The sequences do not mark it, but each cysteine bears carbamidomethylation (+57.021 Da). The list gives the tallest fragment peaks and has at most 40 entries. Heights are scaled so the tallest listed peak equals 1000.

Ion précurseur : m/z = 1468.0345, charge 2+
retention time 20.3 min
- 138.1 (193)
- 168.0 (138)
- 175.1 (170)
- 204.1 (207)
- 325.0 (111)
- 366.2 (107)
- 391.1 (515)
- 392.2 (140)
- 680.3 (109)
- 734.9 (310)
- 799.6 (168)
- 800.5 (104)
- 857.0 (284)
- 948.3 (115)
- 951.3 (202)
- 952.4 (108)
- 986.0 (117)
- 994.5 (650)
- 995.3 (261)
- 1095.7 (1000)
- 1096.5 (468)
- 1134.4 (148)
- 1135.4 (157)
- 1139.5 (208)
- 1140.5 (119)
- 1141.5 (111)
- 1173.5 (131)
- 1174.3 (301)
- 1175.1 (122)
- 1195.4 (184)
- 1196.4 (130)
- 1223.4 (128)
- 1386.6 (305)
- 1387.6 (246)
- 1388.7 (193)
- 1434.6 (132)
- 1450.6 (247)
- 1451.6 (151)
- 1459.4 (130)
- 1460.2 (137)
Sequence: SLVCNGDSDCDEDSADEDRCEDSER (good)
Calculated monoisotopic mass: 2934.0458 Da; Error: +2.9 ppm; Matched intensity: 48%; Bonds covered: 8 of 24; Source protein: Complement component C7 (C7, P10643); Organism: Homo sapiens; Neutral mass: 2934.054 Da
Marked peaks: y18^2 (1095.7), y16^2 (994.5), y3 (391.1), y12^2 (734.9), y14^2 (857.0), y12-18 or b13-17 (1450.6), y7 (951.3), y9 (1195.4), y1 (175.1), y3 isotope (392.2), y9 isotope (1196.4), b11 (1223.4), b9 (948.3), y7 isotope (952.4)

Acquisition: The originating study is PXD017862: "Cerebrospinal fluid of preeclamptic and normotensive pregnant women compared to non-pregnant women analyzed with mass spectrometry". The sample was prepared from Homo sapiens. Digested with trypsin. Measured on Orbitrap Fusion Lumos. The fragment scans are low resolution (about ±0.5 m/z).